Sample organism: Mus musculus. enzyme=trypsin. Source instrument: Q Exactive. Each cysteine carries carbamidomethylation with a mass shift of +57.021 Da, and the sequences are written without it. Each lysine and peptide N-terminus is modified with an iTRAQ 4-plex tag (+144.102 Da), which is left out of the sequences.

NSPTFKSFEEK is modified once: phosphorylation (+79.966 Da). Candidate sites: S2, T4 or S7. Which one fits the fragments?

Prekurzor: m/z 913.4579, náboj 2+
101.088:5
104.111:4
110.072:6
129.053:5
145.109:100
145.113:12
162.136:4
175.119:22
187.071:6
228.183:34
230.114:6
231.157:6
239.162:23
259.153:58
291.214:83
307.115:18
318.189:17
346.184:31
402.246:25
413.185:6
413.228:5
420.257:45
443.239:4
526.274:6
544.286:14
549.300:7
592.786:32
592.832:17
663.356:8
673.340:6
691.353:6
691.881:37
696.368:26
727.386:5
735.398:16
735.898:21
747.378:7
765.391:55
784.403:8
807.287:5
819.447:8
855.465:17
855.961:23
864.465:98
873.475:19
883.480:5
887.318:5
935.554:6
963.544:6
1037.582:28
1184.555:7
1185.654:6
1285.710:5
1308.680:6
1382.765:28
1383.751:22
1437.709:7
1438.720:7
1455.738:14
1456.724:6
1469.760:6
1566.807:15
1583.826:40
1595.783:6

Site: S7. Peptide: NSPTFKS(ph)FEEK. Localization to S7 is in line with b4 at 544.286, b5 at 691.353 and b6 at 963.544; localization to T4 is not. The ions b2 at 346.184, b4 at 544.286 and b6 at 963.544 fit S7 and not S2.

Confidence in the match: 0.99
What each peak is: 291.214 [y1]; 420.257 [y2]; 549.300 [y3]; 696.368 [y4]; 259.153 [b1]; 346.184 [b2]; 443.239 [b3]; 544.286 [b4]; 691.353 [b5]; 963.544 [b6]; 402.246 [y2-H2O]; 765.391 [y5-H3PO4]; 1037.582 [y6-H3PO4]; 592.832 [y7-H3PO4²⁺]; 1285.710 [y8-H3PO4]; 1382.765 [y9-H3PO4]; 691.881 [y9-H3PO4²⁺]; 735.398 [y10-H3PO4²⁺]; 526.274 [b4-H2O]; 673.340 [b5-H2O]; 1308.680 [b9-H3PO4]; 231.157 [a1]; 318.189 [a2]; 663.356 [a5]; 935.554 [a6]; 864.465 [precursor-H3PO4²⁺]; 145.109 [whole tag]; 735.898 [y10-H3PO4²⁺ isotope]